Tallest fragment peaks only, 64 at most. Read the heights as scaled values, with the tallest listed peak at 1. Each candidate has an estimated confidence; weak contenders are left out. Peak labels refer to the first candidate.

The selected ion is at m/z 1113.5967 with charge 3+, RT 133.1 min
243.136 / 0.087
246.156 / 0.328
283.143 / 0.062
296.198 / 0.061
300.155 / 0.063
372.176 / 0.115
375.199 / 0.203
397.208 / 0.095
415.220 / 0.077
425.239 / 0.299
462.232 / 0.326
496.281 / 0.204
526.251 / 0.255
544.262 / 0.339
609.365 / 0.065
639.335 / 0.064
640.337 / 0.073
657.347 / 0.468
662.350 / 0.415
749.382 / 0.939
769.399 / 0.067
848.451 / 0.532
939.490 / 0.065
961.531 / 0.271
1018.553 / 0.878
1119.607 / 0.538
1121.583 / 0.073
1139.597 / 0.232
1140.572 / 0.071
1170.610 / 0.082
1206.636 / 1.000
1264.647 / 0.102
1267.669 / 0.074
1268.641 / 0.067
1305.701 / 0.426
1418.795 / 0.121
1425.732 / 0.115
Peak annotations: 243.136 -> internal LE | 246.156 -> y2 | 283.143 -> internal PNA | 296.198 -> internal PVV | 300.155 -> internal VEA | 372.176 -> internal LEE | 375.199 -> y3 | 397.208 -> b4-H2O | 415.220 -> b4 | 425.239 -> internal PVVE | 462.232 -> y4 | 496.281 -> internal PVVEA | 526.251 -> b5-H2O | 544.262 -> b5 | 609.365 -> internal PVVEAL | 639.335 -> b6-H2O | 657.347 -> b6 | 662.350 -> y6 | 749.382 -> y7 | 848.451 -> y8 | 939.490 -> b9 | 961.531 -> y9 | 1018.553 -> y10 | 1119.607 -> y11 | 1121.583 -> b11-H2O | 1139.597 -> b11 | 1206.636 -> y12 | 1267.669 -> b13 | 1305.701 -> y13 | 1418.795 -> y14 | 1425.732 -> b15
Proposed peptide: TALEELPNATVGAGTPVVEALVSTGLVSSLSEAR
P(correct): 99%
Runners-up: n/a
Theoretical neutral mass: 3337.7617 Da; Precursor mass error: +2.0 ppm; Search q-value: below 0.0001

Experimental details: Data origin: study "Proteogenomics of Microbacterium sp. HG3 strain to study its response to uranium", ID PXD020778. Taxon: Microbacterium sp. The sample: strain: HG3. The protein sample was treated with trypsin for digestion. MS instrument: Q Exactive HF.